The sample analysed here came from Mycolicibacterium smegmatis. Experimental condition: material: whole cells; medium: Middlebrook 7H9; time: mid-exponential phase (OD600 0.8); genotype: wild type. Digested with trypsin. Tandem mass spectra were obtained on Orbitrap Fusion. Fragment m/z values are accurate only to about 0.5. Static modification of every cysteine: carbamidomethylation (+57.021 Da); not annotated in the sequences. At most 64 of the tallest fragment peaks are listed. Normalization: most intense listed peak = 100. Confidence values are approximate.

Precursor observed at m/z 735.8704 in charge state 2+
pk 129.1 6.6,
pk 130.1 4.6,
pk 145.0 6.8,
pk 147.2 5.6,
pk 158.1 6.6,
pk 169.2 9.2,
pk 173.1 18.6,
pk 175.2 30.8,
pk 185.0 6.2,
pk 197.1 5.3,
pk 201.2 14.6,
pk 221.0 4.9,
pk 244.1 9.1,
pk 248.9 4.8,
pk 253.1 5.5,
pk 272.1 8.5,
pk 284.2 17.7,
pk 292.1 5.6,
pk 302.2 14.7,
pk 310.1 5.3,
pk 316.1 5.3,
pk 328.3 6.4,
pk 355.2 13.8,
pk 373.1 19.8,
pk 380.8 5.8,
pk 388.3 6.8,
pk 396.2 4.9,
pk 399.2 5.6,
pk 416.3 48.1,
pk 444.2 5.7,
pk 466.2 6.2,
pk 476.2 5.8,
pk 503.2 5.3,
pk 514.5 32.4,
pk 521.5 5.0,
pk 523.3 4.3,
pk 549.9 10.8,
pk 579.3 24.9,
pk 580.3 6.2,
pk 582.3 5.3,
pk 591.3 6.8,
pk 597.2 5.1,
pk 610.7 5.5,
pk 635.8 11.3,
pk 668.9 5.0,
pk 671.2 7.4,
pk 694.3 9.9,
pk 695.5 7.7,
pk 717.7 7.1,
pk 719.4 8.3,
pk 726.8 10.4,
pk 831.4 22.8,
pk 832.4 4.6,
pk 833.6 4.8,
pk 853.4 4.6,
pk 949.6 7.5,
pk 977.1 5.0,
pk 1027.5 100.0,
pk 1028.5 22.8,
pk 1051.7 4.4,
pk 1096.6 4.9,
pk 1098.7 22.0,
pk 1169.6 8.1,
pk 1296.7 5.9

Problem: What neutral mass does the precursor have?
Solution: By the relation M = (m/z − 1.00728) × 2, M is 1469.726 Da.

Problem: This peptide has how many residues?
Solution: Residue count: 14.

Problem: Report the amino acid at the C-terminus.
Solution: Arginine (R).

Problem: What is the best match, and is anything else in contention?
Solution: AETAAPVHDAGYLR
Probability: 99%

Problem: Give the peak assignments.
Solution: 175.2 y1 | 579.3 y5 | 694.3 y6 | 831.4 y7 | 1027.5 y9 | 514.5 y9++ | 1098.7 y10 | 549.9 y10++ | 1169.6 y11 | 635.8 y12++ | 201.2 b2 | 302.2 b3 | 373.1 b4 | 444.2 b5 | 1296.7 b13 | 158.1 y1-NH3 | 284.2 b3-H2O | 355.2 b4-H2O | 523.3 b6-H2O | 173.1 a2 | 416.3 y7++ or a5 | 726.8 precursor-H2O++ | 580.3 y5 isotope | 832.4 y7 isotope | 1028.5 y9 isotope